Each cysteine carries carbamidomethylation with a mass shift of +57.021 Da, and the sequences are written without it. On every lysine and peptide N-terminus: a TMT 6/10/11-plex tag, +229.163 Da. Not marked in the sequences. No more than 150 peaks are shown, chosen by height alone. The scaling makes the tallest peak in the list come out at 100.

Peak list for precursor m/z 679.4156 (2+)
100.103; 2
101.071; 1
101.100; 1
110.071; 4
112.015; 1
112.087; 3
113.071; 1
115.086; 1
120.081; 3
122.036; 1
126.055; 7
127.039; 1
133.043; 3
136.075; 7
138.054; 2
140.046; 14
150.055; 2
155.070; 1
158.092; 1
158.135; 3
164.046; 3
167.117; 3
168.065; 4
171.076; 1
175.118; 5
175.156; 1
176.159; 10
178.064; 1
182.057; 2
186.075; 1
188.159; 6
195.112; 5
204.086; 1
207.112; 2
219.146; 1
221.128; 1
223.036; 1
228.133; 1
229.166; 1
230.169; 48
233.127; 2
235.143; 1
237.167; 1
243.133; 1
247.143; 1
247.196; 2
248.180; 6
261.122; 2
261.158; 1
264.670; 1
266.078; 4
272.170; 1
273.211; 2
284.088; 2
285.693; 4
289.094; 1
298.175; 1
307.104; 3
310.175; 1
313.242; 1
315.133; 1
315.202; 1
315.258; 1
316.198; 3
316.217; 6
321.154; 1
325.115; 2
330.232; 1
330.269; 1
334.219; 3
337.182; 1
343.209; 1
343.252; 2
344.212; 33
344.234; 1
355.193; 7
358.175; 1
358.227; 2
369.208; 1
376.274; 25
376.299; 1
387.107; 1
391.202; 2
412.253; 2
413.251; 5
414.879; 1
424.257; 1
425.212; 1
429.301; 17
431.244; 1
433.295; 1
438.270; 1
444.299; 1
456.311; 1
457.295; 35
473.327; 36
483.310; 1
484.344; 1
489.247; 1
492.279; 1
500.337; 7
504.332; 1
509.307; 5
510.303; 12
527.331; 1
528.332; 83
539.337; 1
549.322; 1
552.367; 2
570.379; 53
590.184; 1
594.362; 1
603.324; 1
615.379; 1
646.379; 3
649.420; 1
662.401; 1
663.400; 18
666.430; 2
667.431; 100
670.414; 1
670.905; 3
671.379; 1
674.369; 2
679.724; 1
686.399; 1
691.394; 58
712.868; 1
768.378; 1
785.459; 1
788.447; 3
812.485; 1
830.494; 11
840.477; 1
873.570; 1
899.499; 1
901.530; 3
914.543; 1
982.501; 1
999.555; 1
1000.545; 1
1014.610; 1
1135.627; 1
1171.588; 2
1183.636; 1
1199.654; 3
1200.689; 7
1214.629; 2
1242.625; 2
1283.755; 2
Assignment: NLAYPPPK
Estimated confidence: firm, 99%
Other candidates: nothing close
Mods: only the fixed ones
Theoretical neutral mass: 1356.8171 Da
Intensity explained: 71%
Bond coverage: 7 of 7
From protein: Tyrosine--tRNA ligase (NEMVEDRAFT_v1g217910, A7SV20)
Position in protein: 348-355
Species: Nematostella vectensis
Stretches of unproven order: none
Annotation: 136.075 Y immonium, 167.117 internal-PP-CO, 195.112 internal-PP, 230.169 intact tag, 233.127 internal-YP-CO, 261.122 internal-YP, 316.217 a1, 334.219 y4++, 344.212 b1, 358.175 internal-YPP, 376.274 y1, 429.301 a2, 457.295 b2, 473.327 y2, 500.337 a3, 528.332 b3, 552.367 y3-H2O, 570.379 y3, 649.420 y4-H2O, 663.400 a4, 667.431 y4, 670.414 parent-H2O++, 670.905 parent-NH3++, 674.369 b4-NH3, 691.394 b4, 788.447 b5, 830.494 y5, 901.530 y6, 1014.610 y7

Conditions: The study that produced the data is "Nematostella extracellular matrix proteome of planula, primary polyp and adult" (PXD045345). This sample is of Nematostella vectensis origin. Recorded for this sample: material: decellularized mesoglea (extracellular matrix). Enzyme used for proteolysis: trypsin. Data acquired on Q Exactive.